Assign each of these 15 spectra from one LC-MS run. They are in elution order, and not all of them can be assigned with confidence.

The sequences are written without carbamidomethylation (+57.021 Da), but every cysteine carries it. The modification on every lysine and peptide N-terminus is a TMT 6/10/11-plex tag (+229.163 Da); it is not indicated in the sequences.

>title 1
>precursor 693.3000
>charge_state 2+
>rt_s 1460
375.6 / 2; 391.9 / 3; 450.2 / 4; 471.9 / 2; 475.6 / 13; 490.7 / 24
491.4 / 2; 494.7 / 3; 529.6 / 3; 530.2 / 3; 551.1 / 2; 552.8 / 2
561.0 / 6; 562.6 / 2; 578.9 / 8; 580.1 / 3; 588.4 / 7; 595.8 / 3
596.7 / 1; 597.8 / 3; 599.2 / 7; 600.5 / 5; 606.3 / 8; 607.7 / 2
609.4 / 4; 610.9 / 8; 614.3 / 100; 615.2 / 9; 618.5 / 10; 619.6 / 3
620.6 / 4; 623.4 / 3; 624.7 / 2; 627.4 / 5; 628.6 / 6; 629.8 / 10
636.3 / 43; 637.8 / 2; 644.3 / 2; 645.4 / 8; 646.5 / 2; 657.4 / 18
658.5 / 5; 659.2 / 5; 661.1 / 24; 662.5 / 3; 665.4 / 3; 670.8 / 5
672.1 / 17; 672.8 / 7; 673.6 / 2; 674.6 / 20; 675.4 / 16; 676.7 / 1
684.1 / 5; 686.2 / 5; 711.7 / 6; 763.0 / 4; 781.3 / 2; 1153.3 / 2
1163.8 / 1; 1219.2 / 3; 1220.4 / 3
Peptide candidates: no peptide assigned

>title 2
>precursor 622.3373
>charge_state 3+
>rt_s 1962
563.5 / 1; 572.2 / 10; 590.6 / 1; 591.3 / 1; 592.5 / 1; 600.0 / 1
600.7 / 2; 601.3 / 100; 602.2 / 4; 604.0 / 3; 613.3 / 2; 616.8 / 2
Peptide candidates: not identified

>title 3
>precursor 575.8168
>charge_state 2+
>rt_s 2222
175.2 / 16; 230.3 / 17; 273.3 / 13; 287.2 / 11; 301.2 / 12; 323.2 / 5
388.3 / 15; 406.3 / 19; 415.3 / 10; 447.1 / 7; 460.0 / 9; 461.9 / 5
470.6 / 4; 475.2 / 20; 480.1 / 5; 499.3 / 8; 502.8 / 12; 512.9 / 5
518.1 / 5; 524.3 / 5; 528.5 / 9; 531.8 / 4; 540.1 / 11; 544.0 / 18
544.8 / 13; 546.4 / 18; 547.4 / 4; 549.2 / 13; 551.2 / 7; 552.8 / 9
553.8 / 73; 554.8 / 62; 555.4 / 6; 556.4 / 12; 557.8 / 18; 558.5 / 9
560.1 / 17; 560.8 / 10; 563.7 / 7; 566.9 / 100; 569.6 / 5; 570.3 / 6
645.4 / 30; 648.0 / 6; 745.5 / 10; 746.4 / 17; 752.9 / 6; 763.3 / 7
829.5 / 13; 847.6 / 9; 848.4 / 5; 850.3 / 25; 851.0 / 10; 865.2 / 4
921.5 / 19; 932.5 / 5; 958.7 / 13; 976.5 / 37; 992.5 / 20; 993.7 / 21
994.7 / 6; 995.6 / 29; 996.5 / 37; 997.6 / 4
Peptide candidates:
* ASSVATTER, probability 0.90
Cleavages seen: 7 of 8; Stretches of unproven order: V4-A5
Fragment assignments:
y1	175.2
a1	273.3
b1	301.2
b2	388.3
a3	447.1
b3	475.2
b4-H2O	556.4
precursor-H2O²⁺	566.9
b5	645.4
b6	746.4
y7	763.3
b7-H2O	829.5
b7	847.6
b7+i	848.4
y8	850.3
b8	976.5

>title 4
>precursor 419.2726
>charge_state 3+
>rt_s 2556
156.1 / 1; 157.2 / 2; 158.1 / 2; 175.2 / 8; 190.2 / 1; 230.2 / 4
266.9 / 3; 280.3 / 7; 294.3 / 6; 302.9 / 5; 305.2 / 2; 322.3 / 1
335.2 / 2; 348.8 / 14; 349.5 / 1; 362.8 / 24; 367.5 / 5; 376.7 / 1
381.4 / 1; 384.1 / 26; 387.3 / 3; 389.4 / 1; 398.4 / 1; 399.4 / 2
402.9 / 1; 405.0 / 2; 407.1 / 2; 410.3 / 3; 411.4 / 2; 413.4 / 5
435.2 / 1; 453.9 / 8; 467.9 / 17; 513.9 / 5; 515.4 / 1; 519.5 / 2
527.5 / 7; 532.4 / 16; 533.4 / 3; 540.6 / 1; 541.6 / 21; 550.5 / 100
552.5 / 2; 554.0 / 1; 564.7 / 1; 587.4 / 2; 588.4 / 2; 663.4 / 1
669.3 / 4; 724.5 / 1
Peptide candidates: no peptide assigned

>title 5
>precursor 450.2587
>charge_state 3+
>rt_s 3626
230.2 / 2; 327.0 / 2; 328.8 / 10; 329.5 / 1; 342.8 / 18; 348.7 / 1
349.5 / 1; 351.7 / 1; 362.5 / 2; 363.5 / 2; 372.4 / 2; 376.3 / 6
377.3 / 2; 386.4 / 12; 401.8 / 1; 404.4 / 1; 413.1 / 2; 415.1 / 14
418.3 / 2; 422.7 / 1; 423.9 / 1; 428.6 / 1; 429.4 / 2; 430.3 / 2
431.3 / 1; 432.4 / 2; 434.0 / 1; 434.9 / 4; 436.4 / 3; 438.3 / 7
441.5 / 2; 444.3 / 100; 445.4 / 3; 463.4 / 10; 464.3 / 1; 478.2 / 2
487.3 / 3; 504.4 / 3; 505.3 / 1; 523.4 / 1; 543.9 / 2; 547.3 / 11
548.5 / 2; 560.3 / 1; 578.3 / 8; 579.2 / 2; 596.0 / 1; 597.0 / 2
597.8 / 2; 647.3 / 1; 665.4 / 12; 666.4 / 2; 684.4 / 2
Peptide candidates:
* LFGHSDSK, probability 0.95
Cleavages seen: 5 of 7; Stretches of unproven order: L1-G3
Fragment assignments:
b4²⁺	342.8
y1	376.3
b5²⁺	386.4
b6-H2O²⁺	434.9
y2	463.4
y2+i	464.3
b7²⁺	487.3
b3	547.3
b3+i	548.5
y3	578.3
y3+i	579.2
y4	665.4
y4+i	666.4
b4	684.4

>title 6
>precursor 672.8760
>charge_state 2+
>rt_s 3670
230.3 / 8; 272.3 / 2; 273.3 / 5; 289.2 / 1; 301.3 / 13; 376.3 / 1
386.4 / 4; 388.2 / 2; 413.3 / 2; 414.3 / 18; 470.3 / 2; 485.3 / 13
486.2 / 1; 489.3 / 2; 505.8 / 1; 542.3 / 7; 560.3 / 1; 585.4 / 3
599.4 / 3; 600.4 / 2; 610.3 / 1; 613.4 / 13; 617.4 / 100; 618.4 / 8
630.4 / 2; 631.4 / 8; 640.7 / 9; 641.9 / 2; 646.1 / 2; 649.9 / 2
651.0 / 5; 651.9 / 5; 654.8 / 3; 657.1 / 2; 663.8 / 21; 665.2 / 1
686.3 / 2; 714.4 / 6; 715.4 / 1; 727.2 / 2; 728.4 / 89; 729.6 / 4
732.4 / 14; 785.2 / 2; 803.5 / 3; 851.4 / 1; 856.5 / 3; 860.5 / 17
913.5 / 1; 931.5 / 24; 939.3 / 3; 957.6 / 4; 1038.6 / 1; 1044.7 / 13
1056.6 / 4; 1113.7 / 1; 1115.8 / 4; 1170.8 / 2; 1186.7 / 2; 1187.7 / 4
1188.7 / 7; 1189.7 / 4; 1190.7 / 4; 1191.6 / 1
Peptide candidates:
* AALQATQAEGR, probability 0.80
Fragment assignments:
a1	273.3
b1	301.3
y4-H2O	414.3
b3	485.3
b3+i	486.2
y5-H2O	542.3
a4	585.4
b4	613.4
precursor-H2O²⁺	663.8
y7-H2O	714.4
y7	732.4
y8	860.5
y10	1044.7
b10	1170.8

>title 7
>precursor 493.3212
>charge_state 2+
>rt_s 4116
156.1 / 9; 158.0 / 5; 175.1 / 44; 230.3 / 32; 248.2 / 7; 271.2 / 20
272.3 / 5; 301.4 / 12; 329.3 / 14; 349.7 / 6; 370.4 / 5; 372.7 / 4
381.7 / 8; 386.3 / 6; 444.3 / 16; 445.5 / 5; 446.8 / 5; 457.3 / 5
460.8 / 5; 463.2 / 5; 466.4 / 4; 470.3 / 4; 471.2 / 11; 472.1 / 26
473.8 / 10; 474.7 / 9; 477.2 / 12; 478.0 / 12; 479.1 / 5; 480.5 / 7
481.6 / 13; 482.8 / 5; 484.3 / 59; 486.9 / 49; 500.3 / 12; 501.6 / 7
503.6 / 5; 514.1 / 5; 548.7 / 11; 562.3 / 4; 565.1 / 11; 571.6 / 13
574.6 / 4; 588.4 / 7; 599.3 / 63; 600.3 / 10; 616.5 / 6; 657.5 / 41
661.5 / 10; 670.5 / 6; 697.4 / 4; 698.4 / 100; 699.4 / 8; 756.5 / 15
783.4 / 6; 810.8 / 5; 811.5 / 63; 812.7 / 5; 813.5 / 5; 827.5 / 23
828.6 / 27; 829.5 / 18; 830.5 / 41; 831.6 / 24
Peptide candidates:
* VGNVVIR, probability 0.85
Cleavages seen: 6 of 6; Stretches of unproven order: none
Fragment assignments:
y1-NH3	158.0
y1	175.1
y2-NH3	271.2
b1 or y6²⁺	329.3
b2	386.3
a3	472.1
precursor-H2O²⁺	484.3
b3	500.3
b4	599.3
y6	657.5
b5	698.4
b5+i	699.4
b6	811.5
b6+i	812.7

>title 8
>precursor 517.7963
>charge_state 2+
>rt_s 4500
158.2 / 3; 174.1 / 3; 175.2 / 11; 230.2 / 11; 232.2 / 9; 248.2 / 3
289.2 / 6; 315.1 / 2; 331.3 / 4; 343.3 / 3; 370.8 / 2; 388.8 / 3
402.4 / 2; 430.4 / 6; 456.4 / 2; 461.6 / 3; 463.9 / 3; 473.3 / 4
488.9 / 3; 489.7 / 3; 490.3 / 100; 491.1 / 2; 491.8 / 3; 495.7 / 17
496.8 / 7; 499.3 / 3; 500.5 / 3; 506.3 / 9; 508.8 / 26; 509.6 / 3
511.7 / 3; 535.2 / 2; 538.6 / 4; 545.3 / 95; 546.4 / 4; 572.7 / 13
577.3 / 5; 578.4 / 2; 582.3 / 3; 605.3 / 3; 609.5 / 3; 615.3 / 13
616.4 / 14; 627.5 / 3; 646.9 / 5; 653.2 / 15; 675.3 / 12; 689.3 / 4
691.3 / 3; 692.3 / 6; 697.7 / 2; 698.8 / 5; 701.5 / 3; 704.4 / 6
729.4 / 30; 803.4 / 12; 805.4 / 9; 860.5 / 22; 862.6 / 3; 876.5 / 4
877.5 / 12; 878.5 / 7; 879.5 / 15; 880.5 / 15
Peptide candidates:
* LSDFPAR, probability 0.60
Fragment assignments:
y1-NH3	158.2
y1	175.2
a2	402.4
b2	430.4
y4-NH3	473.3
y4	490.3
y4+i	491.1
precursor-H2O²⁺	508.8
b3	545.3
b3+i	546.4
y5	605.3
y6-NH3	675.3
b6	860.5

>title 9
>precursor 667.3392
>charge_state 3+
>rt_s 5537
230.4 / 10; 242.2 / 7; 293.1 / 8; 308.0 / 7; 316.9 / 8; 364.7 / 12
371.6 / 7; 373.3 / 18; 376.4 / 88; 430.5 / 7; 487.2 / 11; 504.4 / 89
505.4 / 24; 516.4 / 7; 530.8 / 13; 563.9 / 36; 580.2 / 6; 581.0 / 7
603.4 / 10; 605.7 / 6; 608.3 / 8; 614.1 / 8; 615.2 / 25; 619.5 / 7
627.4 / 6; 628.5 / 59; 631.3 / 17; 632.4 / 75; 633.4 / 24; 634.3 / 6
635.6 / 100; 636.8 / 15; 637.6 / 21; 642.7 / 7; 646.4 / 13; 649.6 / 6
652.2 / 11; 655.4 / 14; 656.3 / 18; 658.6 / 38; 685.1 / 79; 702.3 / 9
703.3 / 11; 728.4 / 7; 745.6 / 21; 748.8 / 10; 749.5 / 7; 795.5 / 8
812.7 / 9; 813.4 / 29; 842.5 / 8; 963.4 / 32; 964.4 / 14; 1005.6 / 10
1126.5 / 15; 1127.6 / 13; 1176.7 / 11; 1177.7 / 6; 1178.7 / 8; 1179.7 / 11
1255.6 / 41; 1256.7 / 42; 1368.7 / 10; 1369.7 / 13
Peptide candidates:
* GVEMDSDYELQQK, probability 0.98
Cleavages seen: 7 of 12; Stretches of unproven order: G1-M4, D5-D7
Fragment assignments:
y3²⁺	316.9
y4²⁺	373.3
y1	376.4
a3 or y2-NH3	487.2
y2	504.4
y2+i	505.4
b8²⁺	563.9
b9-H2O²⁺	619.5
b9²⁺	628.5
y3	632.4
y3+i	633.4
b4	646.4
b10²⁺	685.1
y4-NH3	728.4
y4	745.6
b11²⁺	748.8
b7	963.4
b7+i	964.4
b8	1126.5
b8+i	1127.6
b9	1255.6
b10	1368.7

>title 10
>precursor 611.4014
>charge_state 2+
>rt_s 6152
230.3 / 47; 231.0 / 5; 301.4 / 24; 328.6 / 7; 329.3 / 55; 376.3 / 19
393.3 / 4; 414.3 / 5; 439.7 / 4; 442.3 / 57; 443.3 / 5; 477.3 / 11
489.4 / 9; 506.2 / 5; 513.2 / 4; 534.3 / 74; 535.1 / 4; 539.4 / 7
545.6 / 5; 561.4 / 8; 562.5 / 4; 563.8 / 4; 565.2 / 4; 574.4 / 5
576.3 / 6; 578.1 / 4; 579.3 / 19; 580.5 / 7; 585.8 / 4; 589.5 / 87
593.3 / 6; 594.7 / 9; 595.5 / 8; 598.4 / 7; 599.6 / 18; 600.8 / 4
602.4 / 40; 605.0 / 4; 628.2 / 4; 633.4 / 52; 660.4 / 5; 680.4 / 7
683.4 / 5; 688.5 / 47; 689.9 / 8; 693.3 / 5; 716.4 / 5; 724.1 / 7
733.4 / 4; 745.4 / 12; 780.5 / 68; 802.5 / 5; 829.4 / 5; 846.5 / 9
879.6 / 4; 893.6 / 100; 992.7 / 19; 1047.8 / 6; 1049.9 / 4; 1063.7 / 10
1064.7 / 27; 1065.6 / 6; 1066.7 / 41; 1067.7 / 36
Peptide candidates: no confident match

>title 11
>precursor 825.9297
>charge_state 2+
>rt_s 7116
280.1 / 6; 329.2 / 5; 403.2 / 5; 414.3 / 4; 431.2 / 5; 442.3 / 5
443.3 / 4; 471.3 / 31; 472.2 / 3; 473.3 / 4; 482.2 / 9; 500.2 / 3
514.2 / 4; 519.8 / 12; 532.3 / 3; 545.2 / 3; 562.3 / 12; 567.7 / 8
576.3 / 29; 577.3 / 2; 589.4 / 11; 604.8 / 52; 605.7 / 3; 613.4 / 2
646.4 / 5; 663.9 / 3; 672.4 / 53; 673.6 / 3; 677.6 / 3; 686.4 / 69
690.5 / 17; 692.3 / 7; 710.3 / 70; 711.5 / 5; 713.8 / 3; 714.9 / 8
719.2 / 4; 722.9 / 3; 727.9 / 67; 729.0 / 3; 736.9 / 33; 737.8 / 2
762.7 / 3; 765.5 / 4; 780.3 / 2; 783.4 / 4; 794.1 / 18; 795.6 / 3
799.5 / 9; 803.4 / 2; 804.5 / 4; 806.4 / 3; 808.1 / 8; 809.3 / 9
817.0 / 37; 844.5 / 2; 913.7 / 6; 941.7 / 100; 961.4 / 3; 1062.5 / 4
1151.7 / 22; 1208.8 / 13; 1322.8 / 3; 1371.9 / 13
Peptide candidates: no reliable match

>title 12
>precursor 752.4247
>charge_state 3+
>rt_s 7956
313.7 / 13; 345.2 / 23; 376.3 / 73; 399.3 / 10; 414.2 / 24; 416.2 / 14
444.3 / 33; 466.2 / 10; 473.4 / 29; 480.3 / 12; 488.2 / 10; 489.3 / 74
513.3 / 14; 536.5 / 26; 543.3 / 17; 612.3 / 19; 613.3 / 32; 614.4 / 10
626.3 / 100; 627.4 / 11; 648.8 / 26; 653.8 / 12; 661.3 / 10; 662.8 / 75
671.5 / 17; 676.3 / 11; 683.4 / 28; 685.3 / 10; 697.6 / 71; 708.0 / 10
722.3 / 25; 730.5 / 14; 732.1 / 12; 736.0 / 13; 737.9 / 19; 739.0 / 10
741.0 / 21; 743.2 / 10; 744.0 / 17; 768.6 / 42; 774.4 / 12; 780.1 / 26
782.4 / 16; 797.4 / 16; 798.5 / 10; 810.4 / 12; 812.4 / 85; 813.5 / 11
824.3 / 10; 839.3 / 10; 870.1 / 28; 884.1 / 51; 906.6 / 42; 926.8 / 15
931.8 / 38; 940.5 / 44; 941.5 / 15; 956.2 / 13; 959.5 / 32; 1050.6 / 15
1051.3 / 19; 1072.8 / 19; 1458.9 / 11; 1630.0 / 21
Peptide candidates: none found

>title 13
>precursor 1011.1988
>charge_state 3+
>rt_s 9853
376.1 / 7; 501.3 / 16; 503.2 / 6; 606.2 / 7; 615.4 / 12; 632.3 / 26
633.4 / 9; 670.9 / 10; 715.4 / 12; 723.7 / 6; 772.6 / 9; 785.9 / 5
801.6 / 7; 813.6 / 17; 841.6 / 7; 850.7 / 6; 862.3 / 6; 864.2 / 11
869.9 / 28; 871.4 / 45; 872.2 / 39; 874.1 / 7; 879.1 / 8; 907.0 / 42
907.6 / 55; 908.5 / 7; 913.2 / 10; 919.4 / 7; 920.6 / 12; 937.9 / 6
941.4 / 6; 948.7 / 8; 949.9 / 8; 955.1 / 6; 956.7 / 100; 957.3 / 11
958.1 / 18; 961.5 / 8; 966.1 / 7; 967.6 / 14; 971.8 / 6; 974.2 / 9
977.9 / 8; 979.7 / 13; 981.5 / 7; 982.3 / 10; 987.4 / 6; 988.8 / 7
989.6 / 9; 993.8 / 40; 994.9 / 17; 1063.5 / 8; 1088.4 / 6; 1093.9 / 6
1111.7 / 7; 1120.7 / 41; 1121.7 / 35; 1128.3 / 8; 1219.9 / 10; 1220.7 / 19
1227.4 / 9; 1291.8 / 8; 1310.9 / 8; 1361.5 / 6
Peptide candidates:
* ASLPDAGSSLTEALQAAVLPYDEQISR, probability 0.90
Cleavages seen: 8 of 26; Stretches of unproven order: A1-L3, P4-G7, S8-A13, L14-A16, L19-D22, Q24-R27
Fragment assignments:
b3	501.3
y4	503.2
y5-NH3 or b11²⁺	615.4
y5	632.3
y5+i	633.4
b13²⁺	715.4
a7	813.6
b7	841.6
b16²⁺	871.4
b17²⁺	907.0
b18²⁺	956.7
y8-H2O	989.6
y9	1120.7
y9+i	1121.7
y10	1219.9

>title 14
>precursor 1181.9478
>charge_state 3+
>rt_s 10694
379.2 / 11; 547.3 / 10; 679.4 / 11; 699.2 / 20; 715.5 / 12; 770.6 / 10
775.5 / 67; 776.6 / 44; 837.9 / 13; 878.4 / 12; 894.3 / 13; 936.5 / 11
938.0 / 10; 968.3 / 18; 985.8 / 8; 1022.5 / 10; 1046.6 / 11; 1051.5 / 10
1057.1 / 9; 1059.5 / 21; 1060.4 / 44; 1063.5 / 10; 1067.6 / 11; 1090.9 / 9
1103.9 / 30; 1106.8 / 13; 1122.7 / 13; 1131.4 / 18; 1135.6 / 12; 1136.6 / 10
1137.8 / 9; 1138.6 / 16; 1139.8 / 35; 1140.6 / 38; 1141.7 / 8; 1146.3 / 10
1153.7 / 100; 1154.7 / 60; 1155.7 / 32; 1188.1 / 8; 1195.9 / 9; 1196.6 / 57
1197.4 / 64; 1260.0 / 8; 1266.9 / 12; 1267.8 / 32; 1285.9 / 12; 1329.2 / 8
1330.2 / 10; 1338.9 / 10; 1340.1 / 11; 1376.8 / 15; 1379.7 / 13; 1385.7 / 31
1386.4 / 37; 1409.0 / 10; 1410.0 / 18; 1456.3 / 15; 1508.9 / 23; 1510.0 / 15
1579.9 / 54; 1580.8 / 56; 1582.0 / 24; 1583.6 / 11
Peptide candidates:
* QSAYGTVGEGSLEAPGAMTVAALPAPLPPAAYGSL, probability 0.90
Cleavages seen: 10 of 34; Stretches of unproven order: Q1-Y4, G5-V7, G8-E9, G10-L12, E13-A14, P15-V20, P24-A25, P26-L27, P28-L35
Fragment assignments:
b4	679.4
y8	775.5
y8+i	776.6
b7	936.5
y10	985.8
b9	1122.7
y12-H2O	1135.6
y12-H2O+i	1136.6
b22²⁺	1139.8
y12	1153.7
y12+i	1154.7
b23²⁺	1196.6
y13	1266.9
b12	1379.7
b27²⁺	1385.7
y15	1409.0
b13 or b30-H2O²⁺	1508.9
b14	1579.9
b14+i	1580.8

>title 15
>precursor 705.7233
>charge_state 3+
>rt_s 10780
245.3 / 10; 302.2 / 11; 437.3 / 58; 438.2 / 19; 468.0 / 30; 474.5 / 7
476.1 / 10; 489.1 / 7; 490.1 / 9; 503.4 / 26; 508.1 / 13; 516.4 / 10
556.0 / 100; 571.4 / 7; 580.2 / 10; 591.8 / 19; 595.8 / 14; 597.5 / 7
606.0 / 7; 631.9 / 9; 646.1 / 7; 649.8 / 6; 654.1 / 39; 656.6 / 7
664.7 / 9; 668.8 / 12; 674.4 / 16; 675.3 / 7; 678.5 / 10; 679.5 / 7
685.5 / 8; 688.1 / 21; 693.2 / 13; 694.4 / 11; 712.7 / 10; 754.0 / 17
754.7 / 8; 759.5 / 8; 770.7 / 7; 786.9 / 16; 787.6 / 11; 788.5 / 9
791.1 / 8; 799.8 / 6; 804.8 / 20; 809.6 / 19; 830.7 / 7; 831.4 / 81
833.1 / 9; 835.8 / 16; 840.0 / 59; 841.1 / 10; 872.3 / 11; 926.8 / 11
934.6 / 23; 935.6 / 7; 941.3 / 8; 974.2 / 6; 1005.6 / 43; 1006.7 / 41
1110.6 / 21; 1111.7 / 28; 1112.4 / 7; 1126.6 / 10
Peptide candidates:
* LSLMLFAPGFVDSAPLAH, probability 0.90
Cleavages seen: 8 of 17; Stretches of unproven order: L1-L3, P8-G9, V11-A14, P15-H18
Fragment assignments:
y4	437.3
y4+i	438.2
b6²⁺	468.0
y11²⁺	556.0
b9-H2O²⁺	571.4
b9²⁺	580.2
b10²⁺	654.1
y13²⁺	664.7
b4	674.4
b4+i	675.3
a5	759.5
y15²⁺	786.9
b5	787.6
b14²⁺	840.0
b6	934.6
b6+i	935.6
b7	1005.6
y11	1110.6

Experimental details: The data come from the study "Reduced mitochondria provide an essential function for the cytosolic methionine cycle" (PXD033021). The biological source of the sample is Paratrimastix pyriformis. Conditions of this sample: material: cells; tmt channels: differential centrifugation subcellular fractions (LOPIT). Proteins were digested with trypsin. Fragmentation by CID; spectra measured on Orbitrap Fusion. Low-resolution MS/MS; allow 0.5 m/z on fragment masses.